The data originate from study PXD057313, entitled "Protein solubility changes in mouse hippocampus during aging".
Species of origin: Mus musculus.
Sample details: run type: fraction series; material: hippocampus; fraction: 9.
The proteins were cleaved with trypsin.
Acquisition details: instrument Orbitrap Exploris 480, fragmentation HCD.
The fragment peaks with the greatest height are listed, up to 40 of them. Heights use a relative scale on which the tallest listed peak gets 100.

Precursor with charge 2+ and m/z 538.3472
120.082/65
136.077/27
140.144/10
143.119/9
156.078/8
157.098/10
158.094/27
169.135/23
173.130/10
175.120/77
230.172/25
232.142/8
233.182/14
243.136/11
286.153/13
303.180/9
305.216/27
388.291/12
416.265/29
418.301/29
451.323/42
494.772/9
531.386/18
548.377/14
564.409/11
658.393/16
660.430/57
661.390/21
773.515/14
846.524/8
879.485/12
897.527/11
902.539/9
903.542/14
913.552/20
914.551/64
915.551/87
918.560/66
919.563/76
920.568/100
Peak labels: 175.120 y1+ +R, 232.142 y2+ +G, 303.180 y3+ +A, 416.265 y4+ +I, 658.393 y6+ +LE, 418.301 b1+ +[TMTpro]-L, 531.386 b2+ +L, 660.430 b3+ +E, 773.515 b4+ +I, 158.094 y1-NH3+, 286.153 y3-NH3+, 305.216 cleaved tag
Top candidate: [TMTpro]-LLEIAGR
Conf.: 99%
Elemental formula: C42[13C]7H87N11[15N]2O13
Monoisotopic mass: 1074.6722 Da
Precursor error: +7.1 ppm
Share of listed intensity explained: 29%
Backbone bonds with an ion: 6 of 6
Source protein: Hydroxyacylglutathione hydrolase-like protein (Haghl, Q9DB32)
Position in protein: 36-42
Precursor neutral mass: 1074.680 Da
Order not shown by the fragments: none